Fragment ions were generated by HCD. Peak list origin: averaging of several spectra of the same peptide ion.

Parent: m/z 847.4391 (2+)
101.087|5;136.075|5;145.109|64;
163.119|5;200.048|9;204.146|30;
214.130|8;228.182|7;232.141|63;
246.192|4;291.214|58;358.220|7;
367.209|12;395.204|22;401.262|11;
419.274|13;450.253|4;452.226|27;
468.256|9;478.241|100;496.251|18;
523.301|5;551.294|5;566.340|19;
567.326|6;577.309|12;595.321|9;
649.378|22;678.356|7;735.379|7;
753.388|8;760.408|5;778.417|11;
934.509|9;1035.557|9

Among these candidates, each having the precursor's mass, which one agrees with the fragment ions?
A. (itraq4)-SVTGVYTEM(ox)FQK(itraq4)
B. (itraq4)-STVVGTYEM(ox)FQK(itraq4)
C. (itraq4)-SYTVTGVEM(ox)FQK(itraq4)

Selected: C, (itraq4)-SYTVTGVEM(ox)FQK(itraq4).

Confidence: 99%
Fragment annotation: 291.214 (y1), 419.274 (y2), 566.340 (y3), 232.141 (b1), 395.204 (b2), 496.251 (b3), 595.321 (b4), 753.388 (b6), 401.262 (y2-18), 649.378 (y4-64), 778.417 (y5-64), 934.509 (y7-64), 1035.557 (y8-64), 478.241 (b3-18), 577.309 (b4-18), 678.356 (b5-18), 735.379 (b6-18), 204.146 (a1), 367.209 (a2), 468.256 (a3), 567.326 (a4), 136.075 (immonium Y), 145.109 (intact tag)